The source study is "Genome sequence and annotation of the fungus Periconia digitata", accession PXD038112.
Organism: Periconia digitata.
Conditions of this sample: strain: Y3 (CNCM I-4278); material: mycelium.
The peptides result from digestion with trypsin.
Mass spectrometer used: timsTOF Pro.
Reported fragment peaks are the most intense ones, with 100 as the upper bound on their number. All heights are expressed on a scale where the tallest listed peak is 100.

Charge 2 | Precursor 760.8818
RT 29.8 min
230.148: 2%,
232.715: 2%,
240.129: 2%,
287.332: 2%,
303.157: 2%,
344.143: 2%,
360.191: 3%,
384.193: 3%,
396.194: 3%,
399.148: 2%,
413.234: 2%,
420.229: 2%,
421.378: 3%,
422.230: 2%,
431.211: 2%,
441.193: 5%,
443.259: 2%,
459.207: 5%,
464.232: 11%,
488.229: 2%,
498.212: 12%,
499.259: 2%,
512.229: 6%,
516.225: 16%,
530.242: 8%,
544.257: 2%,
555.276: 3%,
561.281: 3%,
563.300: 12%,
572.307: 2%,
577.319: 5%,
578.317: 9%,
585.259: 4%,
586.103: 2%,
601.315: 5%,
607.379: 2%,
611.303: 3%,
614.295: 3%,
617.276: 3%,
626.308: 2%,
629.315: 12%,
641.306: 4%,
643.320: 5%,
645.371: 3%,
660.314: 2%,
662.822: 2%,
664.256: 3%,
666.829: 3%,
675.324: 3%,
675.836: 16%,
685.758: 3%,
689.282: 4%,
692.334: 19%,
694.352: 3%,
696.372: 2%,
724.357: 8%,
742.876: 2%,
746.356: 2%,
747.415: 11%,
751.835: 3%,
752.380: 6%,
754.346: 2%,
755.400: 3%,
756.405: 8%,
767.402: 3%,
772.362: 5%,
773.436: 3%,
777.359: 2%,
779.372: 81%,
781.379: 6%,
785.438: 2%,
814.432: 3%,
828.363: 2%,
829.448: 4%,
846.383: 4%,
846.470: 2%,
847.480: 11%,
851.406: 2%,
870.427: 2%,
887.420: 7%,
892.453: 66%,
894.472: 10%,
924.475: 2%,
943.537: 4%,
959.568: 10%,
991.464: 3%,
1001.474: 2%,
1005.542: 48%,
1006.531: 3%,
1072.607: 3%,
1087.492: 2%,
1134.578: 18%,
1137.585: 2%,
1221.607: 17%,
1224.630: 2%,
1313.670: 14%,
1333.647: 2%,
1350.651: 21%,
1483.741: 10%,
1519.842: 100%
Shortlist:
1. AVESELLSEVSETK (confidence 99%)
PTMs: none
Precursor error: -8.3 ppm
Bond coverage: 9 of 13
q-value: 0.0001
Observed mass: 1519.749 Da
Order not fixed by the main ion series: A1-V2, S11-K14
Peak annotations: {"230.148": "y2-H2O", "459.207": "int. ESEL", "464.232": "y4", "488.229": "a5", "498.212": "b5-H2O", "516.225": "b5", "563.300": "y5", "601.315": "a6", "611.303": "y11^2", "629.315": "b6", "666.829": "y12-H2O^2", "675.324": "y6-NH3", "675.836": "y12^2", "692.334": "y6", "752.380": "p-NH3^2", "779.372": "y7", "892.453": "y8", "1005.542": "y9", "1134.578": "y10", "1221.607": "y11", "1350.651": "y12"}